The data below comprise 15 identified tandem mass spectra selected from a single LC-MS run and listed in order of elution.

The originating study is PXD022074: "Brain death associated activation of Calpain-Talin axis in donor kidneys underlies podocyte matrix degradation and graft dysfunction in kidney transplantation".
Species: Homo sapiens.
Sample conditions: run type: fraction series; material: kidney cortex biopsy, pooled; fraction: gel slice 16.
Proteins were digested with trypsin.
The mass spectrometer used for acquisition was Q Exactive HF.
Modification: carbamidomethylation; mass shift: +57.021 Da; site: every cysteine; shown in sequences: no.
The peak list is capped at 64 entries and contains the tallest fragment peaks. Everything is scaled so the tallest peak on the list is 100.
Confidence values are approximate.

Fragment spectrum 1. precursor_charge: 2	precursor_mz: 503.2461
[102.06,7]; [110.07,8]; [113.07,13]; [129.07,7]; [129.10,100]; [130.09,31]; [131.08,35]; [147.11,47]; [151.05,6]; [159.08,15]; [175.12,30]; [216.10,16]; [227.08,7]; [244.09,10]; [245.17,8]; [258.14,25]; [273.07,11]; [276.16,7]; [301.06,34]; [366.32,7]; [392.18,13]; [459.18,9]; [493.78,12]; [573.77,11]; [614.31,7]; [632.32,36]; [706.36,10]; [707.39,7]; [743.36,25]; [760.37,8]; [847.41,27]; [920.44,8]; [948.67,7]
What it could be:
  GTSQENIEK, probability 99%
Source protein: Phytanoyl-CoA dioxygenase, peroxisomal (PHYH, O14832) | Precursor neutral mass: 1004.478 Da
Ions assigned: 102.06 is imm. E, 129.10 is y1-H2O+, 130.09 is y1-NH3+, 131.08 is a2+, 147.11 is y1+, 159.08 is b2+, 216.10 is internal SQ, 244.09 is internal EN, 258.14 is y2-H2O+, 276.16 is y2+, 459.18 is internal SQEN, 614.31 is y5-H2O+, 632.32 is y5+, 743.36 is y6-NH3+, 760.37 is y6+, 847.41 is y7+

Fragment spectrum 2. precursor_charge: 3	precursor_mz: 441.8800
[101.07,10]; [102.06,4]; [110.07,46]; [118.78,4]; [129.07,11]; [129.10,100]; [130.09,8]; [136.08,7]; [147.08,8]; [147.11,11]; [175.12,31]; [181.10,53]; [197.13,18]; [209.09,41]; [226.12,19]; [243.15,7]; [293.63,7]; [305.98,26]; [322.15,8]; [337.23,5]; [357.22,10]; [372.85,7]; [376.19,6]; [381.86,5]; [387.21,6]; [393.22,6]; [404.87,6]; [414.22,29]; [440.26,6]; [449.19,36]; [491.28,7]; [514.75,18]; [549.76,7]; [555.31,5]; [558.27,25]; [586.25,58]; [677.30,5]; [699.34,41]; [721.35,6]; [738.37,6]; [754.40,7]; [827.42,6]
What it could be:
  (-17.03)-QPSSNKLHNCR, probability 99%
Source protein: Mitochondrial amidoxime reducing component 2 (MTARC2, Q969Z3) | Precursor neutral mass: 1322.618 Da
Ions assigned: 101.07 is imm. Q, 110.07 is imm. H, 175.12 is y1+, 181.10 is a2+, 209.09 is b2+, 243.15 is internal NK, 293.63 is y4++, 404.87 is y10+++, 414.22 is y6++, 449.19 is y3+, 514.75 is y8++, 549.76 is y9-NH3++, 558.27 is y9++, 586.25 is y4+, 699.34 is y5+, 721.35 is b7-NH3+, 738.37 is b7+, 827.42 is y6+

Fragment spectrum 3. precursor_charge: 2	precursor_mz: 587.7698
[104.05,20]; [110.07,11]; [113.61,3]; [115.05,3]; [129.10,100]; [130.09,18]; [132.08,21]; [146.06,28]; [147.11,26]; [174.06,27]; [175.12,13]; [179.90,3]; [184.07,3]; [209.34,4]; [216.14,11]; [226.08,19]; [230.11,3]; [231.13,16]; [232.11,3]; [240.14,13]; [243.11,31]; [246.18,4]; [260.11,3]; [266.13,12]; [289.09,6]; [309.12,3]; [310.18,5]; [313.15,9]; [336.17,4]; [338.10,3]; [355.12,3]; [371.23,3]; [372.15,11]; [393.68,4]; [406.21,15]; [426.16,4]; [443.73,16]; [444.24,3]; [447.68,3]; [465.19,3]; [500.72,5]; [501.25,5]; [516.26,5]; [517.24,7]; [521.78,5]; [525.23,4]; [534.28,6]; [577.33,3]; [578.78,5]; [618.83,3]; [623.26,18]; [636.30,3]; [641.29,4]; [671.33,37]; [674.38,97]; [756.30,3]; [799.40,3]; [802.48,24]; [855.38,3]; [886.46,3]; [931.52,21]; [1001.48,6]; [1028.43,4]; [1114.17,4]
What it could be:
  (+42.01)-MDSKHQCVK, probability 99%
Source protein: Aldo-keto reductase family 1 member C3 (AKR1C3, P42330) | Precursor neutral mass: 1173.525 Da
Ions assigned: 104.05 is imm. M, 110.07 is imm. H, 129.10 is y1-H2O+, 130.09 is y1-NH3+, 146.06 is a1+, 147.11 is y1+, 174.06 is b1+, 246.18 is y2+, 289.09 is b2+, 336.17 is y5++, 406.21 is y3+, 426.16 is internal HQC, 443.73 is y7++, 501.25 is y8++, 516.26 is y4-H2O+, 517.24 is y4-NH3+, 525.23 is internal HQCV, 534.28 is y4+, 623.26 is b5-H2O+, 671.33 is y5+, 886.46 is y7+, 1001.48 is y8+, 1028.43 is b8+
Probably co-isolated: NQEKPSTLTR [z=2] - 175.12 is y1+, 243.11 is b2+, 372.15 is b3+, 577.33 is y5+, 674.38 is y6+, 802.48 is y7+, 931.52 is y8+

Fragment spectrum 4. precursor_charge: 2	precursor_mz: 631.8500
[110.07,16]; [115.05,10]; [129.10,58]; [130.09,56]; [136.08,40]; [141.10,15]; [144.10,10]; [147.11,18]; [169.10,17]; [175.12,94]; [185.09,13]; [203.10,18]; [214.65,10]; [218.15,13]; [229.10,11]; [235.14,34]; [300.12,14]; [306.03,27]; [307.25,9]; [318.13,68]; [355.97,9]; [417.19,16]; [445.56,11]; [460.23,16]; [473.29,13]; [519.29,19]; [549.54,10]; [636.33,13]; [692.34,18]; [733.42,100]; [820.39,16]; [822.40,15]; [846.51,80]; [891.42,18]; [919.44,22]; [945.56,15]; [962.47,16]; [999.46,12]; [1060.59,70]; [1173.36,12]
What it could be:
  TTDVLTIKTDR, probability 99%
Source protein: Small ribosomal subunit protein mS35 (MRPS35, P82673) | Precursor neutral mass: 1261.685 Da
Ions assigned: 175.12 is y1+, 185.09 is b2-H2O+, 203.10 is b2+, 300.12 is b3-H2O+, 318.13 is b3+, 417.19 is b4+, 473.29 is y8++, 519.29 is y4+, 733.42 is y6+, 846.51 is y7+, 945.56 is y8+, 1060.59 is y9+

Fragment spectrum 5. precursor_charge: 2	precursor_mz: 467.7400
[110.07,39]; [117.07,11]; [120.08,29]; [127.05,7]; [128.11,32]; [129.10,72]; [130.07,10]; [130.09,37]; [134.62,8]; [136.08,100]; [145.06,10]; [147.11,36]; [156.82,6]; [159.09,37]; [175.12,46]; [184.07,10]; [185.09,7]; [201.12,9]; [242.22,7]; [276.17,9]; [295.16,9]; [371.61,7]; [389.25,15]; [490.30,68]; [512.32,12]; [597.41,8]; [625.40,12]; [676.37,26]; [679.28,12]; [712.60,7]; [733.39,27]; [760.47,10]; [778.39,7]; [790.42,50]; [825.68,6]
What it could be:
  GSGGWTLTR, probability 99%
Source protein: D-aspartate oxidase (DDO, Q99489) | Precursor neutral mass: 933.465 Da
Ions assigned: 117.07 is a2+, 127.05 is b2-H2O+, 145.06 is b2+, 159.09 is imm. W, 175.12 is y1+, 184.07 is b3-H2O+, 276.17 is y2+, 389.25 is y3+, 490.30 is y4+, 676.37 is y5+, 733.39 is y6+, 790.42 is y7+

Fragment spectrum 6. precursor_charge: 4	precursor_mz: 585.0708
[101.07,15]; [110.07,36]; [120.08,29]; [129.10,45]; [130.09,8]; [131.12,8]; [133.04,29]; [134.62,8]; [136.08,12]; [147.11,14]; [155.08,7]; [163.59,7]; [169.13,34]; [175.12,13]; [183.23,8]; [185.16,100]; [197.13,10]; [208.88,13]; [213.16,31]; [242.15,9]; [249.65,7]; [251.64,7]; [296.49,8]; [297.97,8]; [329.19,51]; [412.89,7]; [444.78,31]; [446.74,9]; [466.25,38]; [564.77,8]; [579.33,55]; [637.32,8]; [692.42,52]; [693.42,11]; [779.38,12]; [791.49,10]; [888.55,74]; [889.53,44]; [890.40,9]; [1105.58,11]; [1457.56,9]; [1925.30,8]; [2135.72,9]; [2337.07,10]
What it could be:
  VLQATAHAQAQLGCPVIIHPGR, probability 90%
Source protein: N-acetyltaurine hydrolase (PTER, Q96BW5) | Precursor neutral mass: 2336.254 Da
Ions assigned: 101.07 is imm. Q, 110.07 is imm. H, 133.04 is imm. C(cam), 155.08 is internal PG, 169.13 is internal PV-CO, 175.12 is y1+, 185.16 is a2+, 197.13 is internal PV, 213.16 is b2+, 242.15 is internal LQ, 329.19 is y3+, 444.78 is y8++, 466.25 is y4+, 579.33 is y5+, 692.42 is y6+, 791.49 is y7+, 888.55 is y8+, 1105.58 is y10+

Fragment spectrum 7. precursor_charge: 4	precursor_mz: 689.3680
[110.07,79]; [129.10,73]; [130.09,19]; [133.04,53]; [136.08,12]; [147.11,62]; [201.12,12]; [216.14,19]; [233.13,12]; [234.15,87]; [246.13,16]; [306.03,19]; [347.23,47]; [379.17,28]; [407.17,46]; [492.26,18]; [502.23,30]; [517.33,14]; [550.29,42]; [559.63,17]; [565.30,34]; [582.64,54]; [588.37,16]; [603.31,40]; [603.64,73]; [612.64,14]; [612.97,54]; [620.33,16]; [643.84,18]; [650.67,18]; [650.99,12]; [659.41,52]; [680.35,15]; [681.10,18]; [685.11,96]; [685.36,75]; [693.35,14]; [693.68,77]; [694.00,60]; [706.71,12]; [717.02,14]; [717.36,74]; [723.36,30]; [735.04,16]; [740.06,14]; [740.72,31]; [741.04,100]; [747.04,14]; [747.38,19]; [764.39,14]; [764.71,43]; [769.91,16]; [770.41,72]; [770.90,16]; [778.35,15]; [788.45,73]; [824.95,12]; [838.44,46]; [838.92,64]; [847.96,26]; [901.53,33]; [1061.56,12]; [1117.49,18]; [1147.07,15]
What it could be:
  QGTHITVVSHSRPVGHCLEAAAVLSK, probability 90%
Source protein: Pyruvate dehydrogenase E1 component subunit beta, mitochondrial (PDHB, P11177) | Precursor neutral mass: 2753.443 Da
Ions assigned: 110.07 is imm. H, 129.10 is y1-H2O+, 130.09 is y1-NH3+, 133.04 is imm. C(cam), 147.11 is y1+, 201.12 is internal TV, 216.14 is y2-H2O+, 234.15 is y2+, 347.23 is y3+, 407.17 is b4-NH3+, 517.33 is y5+, 565.30 is b16+++, 588.37 is y6+, 643.84 is b12-NH3++, 659.41 is y7+, 685.11 is precursor-NH3++++, 685.36 is precursor-NH3++++ iso1, 740.06 is y21+++, 769.91 is b15-H2O++, 770.41 is b15-NH3++, 788.45 is y8+, 838.44 is b16-H2O++, 838.92 is b16-NH3++, 847.96 is y16++, 901.53 is y9+, 1061.56 is y10+

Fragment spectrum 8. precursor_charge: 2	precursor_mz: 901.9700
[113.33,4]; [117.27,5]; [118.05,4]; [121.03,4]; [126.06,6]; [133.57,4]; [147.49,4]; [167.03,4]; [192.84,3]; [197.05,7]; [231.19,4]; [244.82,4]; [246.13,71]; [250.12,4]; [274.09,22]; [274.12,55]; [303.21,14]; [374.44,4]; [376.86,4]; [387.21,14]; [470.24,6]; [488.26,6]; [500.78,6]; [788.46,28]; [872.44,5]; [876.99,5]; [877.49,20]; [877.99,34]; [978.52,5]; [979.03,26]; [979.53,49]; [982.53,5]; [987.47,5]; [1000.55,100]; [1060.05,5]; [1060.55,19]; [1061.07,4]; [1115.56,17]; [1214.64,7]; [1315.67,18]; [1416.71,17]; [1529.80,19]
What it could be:
  CILTTVDPDTGVIDRK, probability 99%
Source protein: Mitochondrial amidoxime reducing component 2 (MTARC2, Q969Z3) | Precursor neutral mass: 1801.925 Da
Ions assigned: 246.13 is a2+, 274.12 is b2+, 303.21 is y2+, 387.21 is b3+, 470.24 is b4-H2O+, 488.26 is b4+, 500.78 is y9++, 788.46 is y7+, 982.53 is y9-H2O+, 1000.55 is y9+, 1115.56 is y10+, 1214.64 is y11+, 1315.67 is y12+, 1416.71 is y13+, 1529.80 is y14+

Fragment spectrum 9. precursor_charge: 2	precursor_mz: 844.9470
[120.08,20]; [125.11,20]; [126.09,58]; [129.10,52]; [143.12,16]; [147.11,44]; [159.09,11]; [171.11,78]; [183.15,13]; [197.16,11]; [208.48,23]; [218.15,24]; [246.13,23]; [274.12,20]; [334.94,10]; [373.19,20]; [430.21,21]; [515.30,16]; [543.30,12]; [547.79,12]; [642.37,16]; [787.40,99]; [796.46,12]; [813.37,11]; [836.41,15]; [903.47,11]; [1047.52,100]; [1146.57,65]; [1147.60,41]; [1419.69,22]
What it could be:
  GLCVIVNNHSFTSLK, probability 90%
Source protein: Caspase-10 (CASP10, Q92851) | Precursor neutral mass: 1687.879 Da
Ions assigned: 120.08 is imm. F, 129.10 is y1-H2O+, 143.12 is a2+, 147.11 is y1+, 171.11 is b2+, 373.19 is internal LCV, 430.21 is b4+, 515.30 is a5+, 543.30 is b5+, 642.37 is b6+, 1047.52 is y9+, 1146.57 is y10+

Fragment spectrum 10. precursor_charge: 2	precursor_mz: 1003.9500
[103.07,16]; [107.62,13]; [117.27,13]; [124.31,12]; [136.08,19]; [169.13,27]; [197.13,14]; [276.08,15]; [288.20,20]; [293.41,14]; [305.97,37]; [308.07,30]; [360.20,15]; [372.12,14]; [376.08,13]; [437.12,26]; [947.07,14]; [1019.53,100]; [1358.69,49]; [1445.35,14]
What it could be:
  CM(+15.99)EPDPEIPSAFNSLQR, probability 90%
Source protein: ADP-ribosylhydrolase ARH3 (ADPRS, Q9NX46) | Precursor neutral mass: 2005.885 Da
Ions assigned: 308.07 is b2+, 437.12 is b3+, 1019.53 is y9+, 1358.69 is y12+

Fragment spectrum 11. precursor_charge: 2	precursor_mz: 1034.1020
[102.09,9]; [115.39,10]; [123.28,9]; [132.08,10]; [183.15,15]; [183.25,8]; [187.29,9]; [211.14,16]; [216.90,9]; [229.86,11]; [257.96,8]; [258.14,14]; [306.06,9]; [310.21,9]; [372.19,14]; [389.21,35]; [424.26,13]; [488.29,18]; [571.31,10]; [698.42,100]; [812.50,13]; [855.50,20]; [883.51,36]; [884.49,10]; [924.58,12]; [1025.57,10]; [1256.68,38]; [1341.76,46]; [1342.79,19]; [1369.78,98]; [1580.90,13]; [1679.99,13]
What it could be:
  TRIAEVGGVPYLLPLVNQK, probability 90%
Source protein: Ester hydrolase C11orf54 (C11orf54, Q9H0W9) | Precursor neutral mass: 2066.189 Da
Ions assigned: 183.15 is internal LP-CO, 211.14 is internal LP, 258.14 is y2-NH3+, 310.21 is internal PLV, 372.19 is y3-NH3+, 389.21 is y3+, 424.26 is internal PLVN, 488.29 is y4+, 571.31 is b5+, 698.42 is y6+, 855.50 is a9+, 883.51 is b9+, 924.58 is y8+, 1025.57 is precursor-NH3++, 1256.68 is b12+, 1369.78 is b13+

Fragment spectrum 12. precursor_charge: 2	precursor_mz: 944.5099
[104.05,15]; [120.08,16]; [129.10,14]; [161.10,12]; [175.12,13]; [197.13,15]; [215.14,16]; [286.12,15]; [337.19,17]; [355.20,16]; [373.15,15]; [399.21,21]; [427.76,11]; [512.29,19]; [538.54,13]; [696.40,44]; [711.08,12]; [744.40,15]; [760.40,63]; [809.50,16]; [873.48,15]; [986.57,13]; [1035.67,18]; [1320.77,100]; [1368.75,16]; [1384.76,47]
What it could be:
  ITMSAPGMILLPVIM(+15.99)ER, probability 90%
Source protein: Sideroflexin-2 (SFXN2, Q96NB2) | Precursor neutral mass: 1887.005 Da
Ions assigned: 104.05 is imm. M, 175.12 is y1+, 197.13 is b2-H2O+, 215.14 is b2+, 286.12 is internal PGM, 399.21 is internal PGMI, 512.29 is internal PGMIL, 696.40 is y6-CH4SO+, 760.40 is y6+, 873.48 is y7+, 986.57 is y8+, 1320.77 is y12-CH4SO+, 1384.76 is y12+

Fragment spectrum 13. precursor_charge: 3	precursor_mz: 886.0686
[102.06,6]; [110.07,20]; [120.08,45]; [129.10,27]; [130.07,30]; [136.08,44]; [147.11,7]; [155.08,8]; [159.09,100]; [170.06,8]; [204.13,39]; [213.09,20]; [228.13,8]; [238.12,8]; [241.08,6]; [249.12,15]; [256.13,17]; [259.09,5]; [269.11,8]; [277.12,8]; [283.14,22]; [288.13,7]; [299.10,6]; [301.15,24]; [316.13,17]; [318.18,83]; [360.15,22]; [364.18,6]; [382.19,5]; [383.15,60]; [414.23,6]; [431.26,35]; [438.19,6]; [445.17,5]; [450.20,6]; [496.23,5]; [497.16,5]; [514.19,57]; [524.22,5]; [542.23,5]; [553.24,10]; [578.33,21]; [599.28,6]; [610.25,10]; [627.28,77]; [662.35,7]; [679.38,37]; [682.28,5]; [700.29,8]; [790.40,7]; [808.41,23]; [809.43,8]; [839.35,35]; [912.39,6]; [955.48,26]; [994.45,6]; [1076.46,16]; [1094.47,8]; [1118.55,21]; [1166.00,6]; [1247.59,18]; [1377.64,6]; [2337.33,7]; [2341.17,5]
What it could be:
  MNHMLPDPGTWEEYFETFINGK, probability 99%
Source protein: Sulfotransferase 1C2 (SULT1C2, O00338) | Precursor neutral mass: 2655.184 Da
Ions assigned: 102.06 is imm. E, 110.07 is imm. H, 120.08 is imm. F, 129.10 is y1-H2O+, 136.08 is imm. Y, 147.11 is y1+, 155.08 is internal PG, 159.09 is imm. W, 204.13 is y2+, 213.09 is internal PD, 228.13 is internal IN, 238.12 is internal PGT-H2O, 241.08 is internal EE-H2O, 249.12 is internal TF, 256.13 is internal PGT, 259.09 is internal EE, 269.11 is internal HM, 277.12 is internal FE, 288.13 is internal TW, 301.15 is y3-NH3+, 316.13 is internal WE, 318.18 is y3+, 382.19 is internal HML, 383.15 is b3+, 414.23 is y4-NH3+, 431.26 is y4+, 445.17 is internal WEE, 496.23 is internal NHML, 497.16 is b4-NH3+, 514.19 is b4+, 578.33 is y5+, 599.28 is a5+, 610.25 is b5-NH3+, 627.28 is b5+, 662.35 is y6-NH3+, 679.38 is y6+, 700.29 is internal PGTWEE, 790.40 is y7-H2O+, 808.41 is y7+, 839.35 is b7+, 955.48 is y8+, 1076.46 is b10-H2O+, 1094.47 is b10+, 1118.55 is y9+, 1247.59 is y10+

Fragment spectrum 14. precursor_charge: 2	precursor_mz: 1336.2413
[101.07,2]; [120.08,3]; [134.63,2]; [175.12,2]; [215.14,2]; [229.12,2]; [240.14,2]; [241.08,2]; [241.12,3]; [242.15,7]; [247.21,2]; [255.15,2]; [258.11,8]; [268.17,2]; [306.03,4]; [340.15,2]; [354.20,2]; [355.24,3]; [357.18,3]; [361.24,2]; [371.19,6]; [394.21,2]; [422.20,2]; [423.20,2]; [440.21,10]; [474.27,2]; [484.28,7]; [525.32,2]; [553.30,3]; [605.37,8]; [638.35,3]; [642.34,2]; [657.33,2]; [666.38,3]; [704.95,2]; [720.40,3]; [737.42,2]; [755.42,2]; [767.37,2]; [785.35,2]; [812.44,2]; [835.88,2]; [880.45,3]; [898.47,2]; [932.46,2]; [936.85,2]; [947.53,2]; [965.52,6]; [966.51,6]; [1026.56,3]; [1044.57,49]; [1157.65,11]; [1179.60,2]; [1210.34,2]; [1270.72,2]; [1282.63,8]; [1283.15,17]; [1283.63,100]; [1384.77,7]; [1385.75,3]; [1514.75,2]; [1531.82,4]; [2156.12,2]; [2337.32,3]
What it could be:
  ILQEVTAGQTVFNILPGGLDLMTLK, probability 90%
Source protein: Platelet-activating factor acetylhydrolase 2, cytoplasmic (PAFAH2, Q99487) | Precursor neutral mass: 2670.468 Da
Ions assigned: 101.07 is imm. Q, 120.08 is imm. F, 355.24 is b3+, 357.18 is internal QEV, 361.24 is y3+, 371.19 is internal LQE, 440.21 is internal PGGLD, 474.27 is y4-H2O+, 484.28 is b4+, 553.30 is internal PGGLDL, 605.37 is y5+, 666.38 is b6-H2O+, 720.40 is y6+, 737.42 is b7-H2O+, 755.42 is b7+, 812.44 is b8+, 947.53 is y9+, 1026.56 is y10-H2O+, 1044.57 is y10+, 1157.65 is y11+, 1270.72 is y24-H2O++, 1384.77 is y13+

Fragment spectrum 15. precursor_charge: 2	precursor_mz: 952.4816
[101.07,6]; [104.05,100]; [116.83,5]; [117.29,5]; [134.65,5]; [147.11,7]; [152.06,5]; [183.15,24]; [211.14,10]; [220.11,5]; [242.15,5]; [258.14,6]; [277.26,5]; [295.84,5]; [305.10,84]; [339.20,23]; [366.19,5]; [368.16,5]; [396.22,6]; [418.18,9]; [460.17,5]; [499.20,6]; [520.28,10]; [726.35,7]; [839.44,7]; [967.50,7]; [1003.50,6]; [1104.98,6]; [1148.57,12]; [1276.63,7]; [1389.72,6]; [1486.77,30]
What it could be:
  (+42.01)-MMLPLQGAQMLQMLEK, probability 90%
Source protein: Glycine N-acyltransferase (GLYAT, Q6IB77) | Precursor neutral mass: 1902.949 Da
Ions assigned: 101.07 is imm. Q, 104.05 is imm. M, 147.11 is y1+, 183.15 is internal LP-CO, 211.14 is internal LP, 242.15 is internal LQ, 258.14 is y2-H2O+, 305.10 is b2+, 339.20 is internal PLQ, 396.22 is internal PLQG, 418.18 is b3+, 520.28 is y4+, 1003.50 is y8-NH3+, 1148.57 is y10+, 1276.63 is y11+, 1389.72 is y12+, 1486.77 is y13+